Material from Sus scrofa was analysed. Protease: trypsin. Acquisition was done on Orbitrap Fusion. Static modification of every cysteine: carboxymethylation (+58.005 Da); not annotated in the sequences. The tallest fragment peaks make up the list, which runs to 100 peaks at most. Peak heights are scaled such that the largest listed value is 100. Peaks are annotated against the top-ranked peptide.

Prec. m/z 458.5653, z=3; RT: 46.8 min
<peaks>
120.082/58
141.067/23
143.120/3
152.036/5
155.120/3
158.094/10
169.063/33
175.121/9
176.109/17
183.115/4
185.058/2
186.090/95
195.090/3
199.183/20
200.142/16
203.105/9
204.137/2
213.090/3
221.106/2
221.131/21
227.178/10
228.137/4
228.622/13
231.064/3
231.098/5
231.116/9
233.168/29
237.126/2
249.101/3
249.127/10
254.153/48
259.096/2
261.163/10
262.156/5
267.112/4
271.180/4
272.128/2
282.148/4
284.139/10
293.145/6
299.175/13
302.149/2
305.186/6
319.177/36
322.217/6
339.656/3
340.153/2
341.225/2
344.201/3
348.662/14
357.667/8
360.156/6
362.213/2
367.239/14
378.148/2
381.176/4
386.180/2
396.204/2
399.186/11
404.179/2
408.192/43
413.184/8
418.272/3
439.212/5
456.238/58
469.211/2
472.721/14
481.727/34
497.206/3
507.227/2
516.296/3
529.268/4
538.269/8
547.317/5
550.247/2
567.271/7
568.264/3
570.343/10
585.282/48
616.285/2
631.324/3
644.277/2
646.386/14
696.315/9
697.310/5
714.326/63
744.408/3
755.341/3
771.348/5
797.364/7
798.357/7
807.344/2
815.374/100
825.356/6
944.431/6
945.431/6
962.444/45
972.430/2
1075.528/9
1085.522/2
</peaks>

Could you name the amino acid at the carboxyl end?
Arginine, written R.

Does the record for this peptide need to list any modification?
No modifications to list.

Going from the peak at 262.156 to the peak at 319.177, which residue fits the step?
They sit 57.021 apart, and that matches glycine (G) (residue mass 57.021).

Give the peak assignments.
- y1, 175.121
- y2, 262.156
- y3, 319.177
- y4, 456.238
- y4^2, 228.622
- y5, 585.282
- y5^2, 293.145
- y6, 714.326
- y6^2, 357.667
- y7, 815.374
- y7^2, 408.192
- y8, 962.444
- y8^2, 481.727
- y9, 1075.528
- y9^2, 538.269
- b2, 186.090
- b3, 299.175
- y3-NH3, 302.149
- y4-NH3, 439.212
- y5-H2O, 567.271
- y5-H2O^2, 284.139
- y6-H2O, 696.315
- y6-H2O^2, 348.662
- y7-H2O, 797.364
- y7-H2O^2, 399.186
- y8-H2O, 944.431
- y8-H2O^2, 472.721
- y9-H2O^2, 529.268
- b2-NH3, 169.063
- b3-NH3, 282.148
- a2, 158.094
- a3, 271.180
- HG internal, 195.090
- IL-CO internal, 199.183
- NI-CO internal, 200.142
- FT-CO internal, 221.131
- IL internal, 227.178
- NI internal, 228.137
- FT-H2O internal, 231.116
- LF-CO internal, 233.168
- EH-H2O internal, 249.101
- FT internal, 249.127
- EE internal, 259.096
- LF internal, 261.163
- EH internal, 267.112
- NIL internal, 341.225
- LFT-H2O internal, 344.201
- LFT internal, 362.213
- TEEH internal, 497.206
- immonium F, 120.082
- y8-H2O 13C, 945.431

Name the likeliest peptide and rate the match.
ANILFTEEHGSR
Reliability: high, 99%